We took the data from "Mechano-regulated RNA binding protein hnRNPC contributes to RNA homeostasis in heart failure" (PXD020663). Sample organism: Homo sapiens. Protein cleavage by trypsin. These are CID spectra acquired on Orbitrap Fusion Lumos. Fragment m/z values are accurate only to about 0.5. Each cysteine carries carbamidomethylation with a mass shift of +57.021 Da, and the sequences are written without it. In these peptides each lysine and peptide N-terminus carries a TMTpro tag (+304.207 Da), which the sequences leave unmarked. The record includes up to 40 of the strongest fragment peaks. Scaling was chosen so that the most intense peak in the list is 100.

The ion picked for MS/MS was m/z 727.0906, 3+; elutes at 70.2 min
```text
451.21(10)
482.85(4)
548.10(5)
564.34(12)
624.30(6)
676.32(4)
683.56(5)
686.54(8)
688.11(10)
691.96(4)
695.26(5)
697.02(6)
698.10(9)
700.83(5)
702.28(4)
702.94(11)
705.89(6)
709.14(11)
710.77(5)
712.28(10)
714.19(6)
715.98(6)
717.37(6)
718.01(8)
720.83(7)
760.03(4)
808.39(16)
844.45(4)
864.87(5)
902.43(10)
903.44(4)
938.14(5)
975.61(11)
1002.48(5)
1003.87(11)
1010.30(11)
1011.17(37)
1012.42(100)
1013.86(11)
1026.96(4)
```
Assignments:
451.21 → y1 +K
564.34 → y2 +L
902.43 → y13++
844.45 → b6
808.39 → b12++
Best hit: AGVLAQLEEERDLK (90%)
Mods: only the fixed ones
Precursor error: -0.3 ppm
Measured neutral mass: 2178.250 Da